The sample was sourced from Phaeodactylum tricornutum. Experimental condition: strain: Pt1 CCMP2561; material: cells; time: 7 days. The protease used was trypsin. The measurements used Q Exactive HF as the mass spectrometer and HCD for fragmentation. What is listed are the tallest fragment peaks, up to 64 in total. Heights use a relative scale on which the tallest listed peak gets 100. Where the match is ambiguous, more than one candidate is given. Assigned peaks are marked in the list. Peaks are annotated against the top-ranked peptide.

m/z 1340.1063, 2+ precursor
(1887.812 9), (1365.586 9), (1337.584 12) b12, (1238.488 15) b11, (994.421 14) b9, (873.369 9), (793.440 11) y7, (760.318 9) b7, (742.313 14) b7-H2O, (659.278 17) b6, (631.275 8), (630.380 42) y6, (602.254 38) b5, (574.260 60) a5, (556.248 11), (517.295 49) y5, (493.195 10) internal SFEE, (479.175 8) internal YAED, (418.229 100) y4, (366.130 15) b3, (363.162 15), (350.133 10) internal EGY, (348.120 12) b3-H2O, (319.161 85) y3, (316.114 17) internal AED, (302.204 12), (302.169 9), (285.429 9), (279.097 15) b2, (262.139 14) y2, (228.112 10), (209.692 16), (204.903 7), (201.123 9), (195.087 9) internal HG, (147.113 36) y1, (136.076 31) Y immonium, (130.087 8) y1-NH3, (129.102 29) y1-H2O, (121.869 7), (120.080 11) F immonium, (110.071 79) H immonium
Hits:
- YDSVHGTYAEDVSFEEGYLVVGDK (99%)
Mods: none; Chemical formula: C120H171N27O43; Backbone bonds with an ion: 15 of 23; Residues the ladder does not order: Y1-D2, V4-H5, Y8-A9, E10-D11, S13-G17